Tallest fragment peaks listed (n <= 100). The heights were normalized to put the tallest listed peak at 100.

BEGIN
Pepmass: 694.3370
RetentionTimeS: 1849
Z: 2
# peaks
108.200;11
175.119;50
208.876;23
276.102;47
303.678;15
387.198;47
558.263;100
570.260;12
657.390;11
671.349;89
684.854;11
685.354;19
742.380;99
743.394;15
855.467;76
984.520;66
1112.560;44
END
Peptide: GAM[+15.9949]QELALGNPDR - 0.99
Modifications: oxidation on M3 | Calculated monoisotopic mass: 1386.6562 Da | Error: +2.4 ppm | Bonds covered: 8 of 12 | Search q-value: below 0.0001 | Order not shown by the fragments: G1-M3, G9-N10, P11-D12
Explained peaks: 175.119 [y1], 387.198 [y3], 558.263 [y5], 671.349 [y6], 742.380 [y7], 855.467 [y8], 984.520 [y9], 1112.560 [y10], 276.102 [b3]

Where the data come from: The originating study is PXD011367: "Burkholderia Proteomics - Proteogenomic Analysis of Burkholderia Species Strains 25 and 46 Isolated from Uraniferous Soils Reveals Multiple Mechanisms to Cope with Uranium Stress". Species sampled: Burkholderia sp. H5.7(2011). The sample: strain: SRS-46; genome: SAMN08567954; material: cells; treatment: untreated (no uranium); dose: 0 µM uranium; time: 1 day; medium: 4 M medium with 0.04% yeast extract. Proteins were cut into peptides with trypsin. Measurements were performed with Q Exactive as the instrument.